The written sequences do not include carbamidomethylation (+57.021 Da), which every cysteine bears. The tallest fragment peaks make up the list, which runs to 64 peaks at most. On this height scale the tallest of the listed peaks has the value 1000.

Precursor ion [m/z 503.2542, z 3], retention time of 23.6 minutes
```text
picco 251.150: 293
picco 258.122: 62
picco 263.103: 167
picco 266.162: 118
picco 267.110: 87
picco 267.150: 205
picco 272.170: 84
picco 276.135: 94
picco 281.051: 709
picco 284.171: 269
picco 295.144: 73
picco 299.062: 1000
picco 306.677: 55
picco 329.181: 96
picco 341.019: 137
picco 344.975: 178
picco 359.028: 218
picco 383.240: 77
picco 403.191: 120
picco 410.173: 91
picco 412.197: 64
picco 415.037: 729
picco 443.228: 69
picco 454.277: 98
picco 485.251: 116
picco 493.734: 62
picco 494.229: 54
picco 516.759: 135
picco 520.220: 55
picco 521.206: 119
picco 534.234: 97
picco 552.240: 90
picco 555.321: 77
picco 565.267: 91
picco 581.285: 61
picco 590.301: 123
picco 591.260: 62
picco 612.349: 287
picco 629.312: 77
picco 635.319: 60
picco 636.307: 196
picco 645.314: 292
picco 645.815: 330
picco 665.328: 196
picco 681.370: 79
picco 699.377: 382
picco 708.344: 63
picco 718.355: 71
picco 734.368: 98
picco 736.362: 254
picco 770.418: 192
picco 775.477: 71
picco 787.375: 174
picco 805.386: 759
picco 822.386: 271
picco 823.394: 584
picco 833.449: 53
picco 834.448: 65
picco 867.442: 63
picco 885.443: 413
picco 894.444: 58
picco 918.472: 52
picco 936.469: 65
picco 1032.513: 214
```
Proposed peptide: SLQFFDASGTAVHK
How sure: high
Mods: none | Calculated mass: 1506.7467 Da | Intensity explained: 32% | Cleavages seen: 10 of 13 | Protein match: Hemin transport protein HemS (hemS, Q1DCP8) | Position in protein: 135-148 | Organism: Myxococcus xanthus | Stretches of unproven order: S1-Q3, H13-K14
Peak assignments:
266.162,y2-H2O
267.150,y2-NH3
284.171,y2
306.677,y6^2
329.181,b3
383.240,y3
410.173,int FFD
443.228,y9^2
454.277,y4
516.759,y10^2
555.321,y5
581.285,y11-H2O^2
590.301,y11^2
612.349,y6
645.314,y12-H2O^2
645.815,y12-NH3^2
681.370,y7-H2O
699.377,y7
770.418,y8
867.442,y9-H2O
885.443,y9
1032.513,y10

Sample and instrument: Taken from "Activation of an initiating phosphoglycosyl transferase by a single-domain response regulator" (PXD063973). Sample origin: Myxococcus xanthus DK 1622. Digested with trypsin. These are HCD spectra acquired on Orbitrap Exploris 480.